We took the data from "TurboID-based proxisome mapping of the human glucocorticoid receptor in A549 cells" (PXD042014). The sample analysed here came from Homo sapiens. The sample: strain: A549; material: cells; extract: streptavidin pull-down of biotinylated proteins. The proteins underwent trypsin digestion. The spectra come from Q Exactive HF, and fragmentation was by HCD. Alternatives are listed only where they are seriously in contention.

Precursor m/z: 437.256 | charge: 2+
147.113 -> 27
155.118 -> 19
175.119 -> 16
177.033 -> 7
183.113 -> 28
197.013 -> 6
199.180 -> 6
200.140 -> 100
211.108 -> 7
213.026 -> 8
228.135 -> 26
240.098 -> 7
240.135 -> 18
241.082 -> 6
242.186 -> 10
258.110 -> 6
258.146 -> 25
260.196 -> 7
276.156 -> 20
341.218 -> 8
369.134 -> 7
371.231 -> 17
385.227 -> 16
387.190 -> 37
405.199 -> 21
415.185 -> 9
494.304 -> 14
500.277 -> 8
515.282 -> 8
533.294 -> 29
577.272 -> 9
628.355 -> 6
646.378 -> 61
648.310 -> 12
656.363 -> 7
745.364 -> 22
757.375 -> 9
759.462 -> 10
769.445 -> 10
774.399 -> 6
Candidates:
  NLLKEEK 99%
Modified residues: none
Chemical formula: C38H68N10O13
Theoretical neutral mass: 872.4967 Da
Observed mass: 872.497 Da
Annotated peaks: 147.113 y1 | 200.140 a2 | 211.108 b2-17 | 228.135 b2 | 242.186 internal LK | 258.146 y2-18 | 276.156 y2 | 341.218 b3 | 371.231 y6-18(2+) | 387.190 y3-18 | 405.199 y3 | 515.282 y4-18 | 533.294 y4 | 646.378 y5 | 759.462 y6